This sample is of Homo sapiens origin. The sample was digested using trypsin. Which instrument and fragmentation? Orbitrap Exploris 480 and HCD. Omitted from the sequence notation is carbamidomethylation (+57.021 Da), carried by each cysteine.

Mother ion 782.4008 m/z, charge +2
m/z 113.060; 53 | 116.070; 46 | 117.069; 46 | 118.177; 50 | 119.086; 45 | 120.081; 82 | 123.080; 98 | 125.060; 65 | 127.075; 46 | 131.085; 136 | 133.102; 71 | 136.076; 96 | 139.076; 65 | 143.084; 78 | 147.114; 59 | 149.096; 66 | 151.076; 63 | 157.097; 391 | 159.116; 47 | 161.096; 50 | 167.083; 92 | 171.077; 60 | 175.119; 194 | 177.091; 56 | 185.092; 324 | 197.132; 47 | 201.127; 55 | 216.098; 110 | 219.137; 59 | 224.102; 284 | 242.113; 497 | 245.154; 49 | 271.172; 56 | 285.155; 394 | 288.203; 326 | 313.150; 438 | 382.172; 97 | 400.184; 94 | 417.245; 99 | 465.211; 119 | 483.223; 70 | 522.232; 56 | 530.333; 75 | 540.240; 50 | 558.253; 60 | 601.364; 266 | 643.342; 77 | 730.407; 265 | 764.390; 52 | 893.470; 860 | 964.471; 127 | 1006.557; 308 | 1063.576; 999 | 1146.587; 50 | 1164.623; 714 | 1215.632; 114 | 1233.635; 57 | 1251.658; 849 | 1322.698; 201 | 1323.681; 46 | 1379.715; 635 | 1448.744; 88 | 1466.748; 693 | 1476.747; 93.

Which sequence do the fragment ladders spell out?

Precursor m/z = 782.4008, charge = 2+, neutral mass = 1562.787 Da.

y ions: C-terminus first, starting mass water plus a proton (19.018):
y1 175.119: +156.101 = R
y2 288.203: +113.084 = L/I
y3 417.245: +129.042 = E
y4 530.333: +113.088 = L/I
y5 601.364: +71.031 = A
y6 730.407: +129.043 = E
y7 893.470: +163.063 = Y
y8 1006.557: +113.087 = L/I
y9 1063.576: +57.019 = G
y10 1164.623: +101.047 = T
y11 1251.658: +87.035 = S
y12 1322.698: +71.040 = A
y13 1379.715: +57.017 = G
y14 1466.748: +87.033 = S
Delta (MH+ - last y): 97.05 = P

b ladder from the N-terminus, baseline proton = 1.007:
b2 185.092: +184.085 = a gap, perhaps P + S
b3 242.113: +57.021 = G
b4 313.150: +71.037 = A
b5 400.184: +87.034 = S
b7 558.253: +158.069 = a gap, perhaps A + S, or G + T

We match the spectrum to PSGASTGIYEALELR, calculated mass 1562.794 Da. Caveat: nothing in these steps tells L from I.

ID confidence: secure, 99%
Peaks accounted for: imm. Y at 136.076, a2 at 157.097, b2-H2O at 167.083, y1 at 175.119, b2 at 185.092, int. SGA at 216.098, b3-H2O at 224.102, b3 at 242.113, a4 at 285.155, y2 at 288.203, b4 at 313.150, b5-H2O at 382.172, b5 at 400.184, y3 at 417.245, b6-H2O at 483.223, y4 at 530.333, b7-H2O at 540.240, b7 at 558.253, y5 at 601.364, y6 at 730.407, y7 at 893.470, y8 at 1006.557, y9 at 1063.576, y10 at 1164.623, y11-H2O at 1233.635, y11 at 1251.658, y12 at 1322.698, y13 at 1379.715, y14-H2O at 1448.744, y14 at 1466.748